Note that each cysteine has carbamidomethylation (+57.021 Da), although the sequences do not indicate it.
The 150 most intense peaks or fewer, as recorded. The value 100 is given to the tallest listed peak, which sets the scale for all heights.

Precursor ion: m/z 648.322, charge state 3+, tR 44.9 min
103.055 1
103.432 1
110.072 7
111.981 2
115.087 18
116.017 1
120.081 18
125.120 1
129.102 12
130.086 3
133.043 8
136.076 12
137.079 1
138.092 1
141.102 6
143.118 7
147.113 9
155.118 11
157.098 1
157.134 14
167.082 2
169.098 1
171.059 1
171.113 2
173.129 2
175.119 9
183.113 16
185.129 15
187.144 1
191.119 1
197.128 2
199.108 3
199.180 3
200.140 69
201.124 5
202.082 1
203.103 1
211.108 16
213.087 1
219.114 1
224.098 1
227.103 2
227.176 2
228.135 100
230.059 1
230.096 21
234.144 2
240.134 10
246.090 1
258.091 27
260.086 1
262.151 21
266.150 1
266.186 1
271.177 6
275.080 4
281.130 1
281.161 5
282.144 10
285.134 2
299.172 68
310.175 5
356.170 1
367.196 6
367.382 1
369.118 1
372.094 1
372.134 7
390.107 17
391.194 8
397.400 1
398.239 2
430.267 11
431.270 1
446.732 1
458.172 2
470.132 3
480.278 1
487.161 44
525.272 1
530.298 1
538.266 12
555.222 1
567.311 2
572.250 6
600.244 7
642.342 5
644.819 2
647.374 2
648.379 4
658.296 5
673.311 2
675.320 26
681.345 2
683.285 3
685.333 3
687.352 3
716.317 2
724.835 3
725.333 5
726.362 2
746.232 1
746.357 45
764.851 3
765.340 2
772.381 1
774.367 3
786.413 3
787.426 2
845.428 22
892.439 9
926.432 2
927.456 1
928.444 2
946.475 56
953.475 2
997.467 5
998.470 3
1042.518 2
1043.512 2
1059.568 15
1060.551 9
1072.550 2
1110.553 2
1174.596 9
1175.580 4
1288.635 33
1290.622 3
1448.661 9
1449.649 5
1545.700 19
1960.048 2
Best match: NLAVPCNDITVAHFESR (0.99)
Mods: only the fixed ones; Explained intensity: 76%; Bond coverage: 15 of 16; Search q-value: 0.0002; Source protein: Large ribosomal subunit protein bL9 (rplI, S6A8J5); Residues: 34-50; Neutral mass: 1941.944 Da
Labelled peaks: 110.07 [immonium H], 120.08 [immonium F], 133.04 [immonium C(cam)], 143.12 [internal AV-28], 157.13 [internal LA-28], 171.11 [internal AV], 173.13 [internal TV-28], 175.12 [y1], 183.11 [internal TV-18], 185.13 [internal LA], 197.13 [internal VP], 200.14 [a2], 201.12 [internal TV], 211.11 [b2-17], 228.14 [b2], 230.10 [internal PC-28], 258.09 [internal PC], 262.15 [y2], 271.18 [a3], 275.08 [internal CN], 281.16 [b3-18], 282.14 [b3-17], 285.13 [internal HF], 299.17 [b3], 356.17 [internal AHF], 372.13 [internal PCN], 390.11 [internal CND], 391.19 [y3], 398.24 [b4], 487.16 [internal PCND], 538.27 [y4], 600.24 [internal PCNDI], 644.82 [y11^2], 658.30 [y5-17], 675.32 [y5], 716.32 [y12-17^2], 724.84 [y12^2], 746.36 [y6], 764.85 [y13-17^2], 845.43 [y7], 946.48 [y8], 997.47 [b9], 998.47 [b9 M+1], 1059.57 [y9], 1174.60 [y10], 1288.64 [y11], 1448.66 [y12], 1545.70 [y13]

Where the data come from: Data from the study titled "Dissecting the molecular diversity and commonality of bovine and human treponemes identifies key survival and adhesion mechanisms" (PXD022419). The sample: organism: Treponema pedis; material: cell pellet. The protein sample was treated with trypsin for digestion. The peptides were measured on Q Exactive.